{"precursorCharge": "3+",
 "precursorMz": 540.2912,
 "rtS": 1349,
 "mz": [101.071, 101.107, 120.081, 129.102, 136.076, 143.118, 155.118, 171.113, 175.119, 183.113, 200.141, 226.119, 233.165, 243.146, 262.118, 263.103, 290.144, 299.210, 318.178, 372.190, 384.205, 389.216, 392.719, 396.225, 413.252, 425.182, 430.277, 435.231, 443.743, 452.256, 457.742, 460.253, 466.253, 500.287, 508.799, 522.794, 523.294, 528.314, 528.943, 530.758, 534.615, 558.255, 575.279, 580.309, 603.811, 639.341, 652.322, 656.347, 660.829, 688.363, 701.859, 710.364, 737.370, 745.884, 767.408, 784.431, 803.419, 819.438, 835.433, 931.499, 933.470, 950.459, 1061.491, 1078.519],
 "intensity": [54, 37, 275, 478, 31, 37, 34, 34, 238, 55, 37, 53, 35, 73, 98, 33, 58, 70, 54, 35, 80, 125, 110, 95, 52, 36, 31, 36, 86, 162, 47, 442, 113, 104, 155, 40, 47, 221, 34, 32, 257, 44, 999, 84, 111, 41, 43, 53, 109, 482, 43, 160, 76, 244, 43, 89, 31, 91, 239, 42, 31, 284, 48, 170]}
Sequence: KAVNKQDFLDAVDR
Conf.: firm
Chemical formula: C70H115N21O23 | Precursor mass error: +2.7 ppm | Share of listed intensity explained: 75% | Bonds covered: 13 of 13 | Protein: ATP-dependent zinc metalloprotease FtsH (ftsH, F0RAL5) | Protein positions: 423-436 | Organism: Cellulophaga lytica
Ions assigned: 101.071 [imm Q] | 101.107 [a(1)] | 120.081 [imm F] | 143.118 [internal-AV-CO] | 171.113 [internal-AV] | 175.119 [y(1)] | 183.113 [b(2)-NH3] | 200.141 [b(2)] | 243.146 [internal-NK] | 263.103 [internal-DF] | 290.144 [y(2)] | 299.210 [b(3)] | 372.190 [y(3)-NH3] | 384.205 [b(7)-NH3^2] | 389.216 [y(3)] | 392.719 [b(7)^2] | 396.225 [b(4)-NH3] | 413.252 [b(4)] | 457.742 [b(8)-NH3^2] | 460.253 [y(4)] | 466.253 [b(8)^2] | 522.794 [b(9)^2] | 523.294 [b(9)^2 isotope] | 530.758 [y(9)-H2O^2] | 534.615 [parent-NH3^3] | 558.255 [y(5)-NH3] | 575.279 [y(5)] | 580.309 [b(10)^2] | 603.811 [y(10)^2] | 652.322 [y(11)-NH3^2] | 660.829 [y(11)^2] | 688.363 [y(6)] | 701.859 [y(12)-NH3^2] | 710.364 [y(12)^2] | 737.370 [y(13)-NH3^2] | 745.884 [y(13)^2] | 767.408 [b(7)-NH3] | 784.431 [b(7)] | 835.433 [y(7)] | 931.499 [b(8)] | 950.459 [y(8)] | 1061.491 [y(9)-NH3] | 1078.519 [y(9)]

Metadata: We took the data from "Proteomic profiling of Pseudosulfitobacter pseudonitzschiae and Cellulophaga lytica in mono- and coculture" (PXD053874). The study's record names Cellulophaga lytica and Pseudosulfitobacter pseudonitzschiae. Experimental condition: material: cells from agar colonies; medium: RMAR agar (1.2% agar). Protease: trypsin. Instrument used: Orbitrap Exploris 480. Fragmentation used: HCD.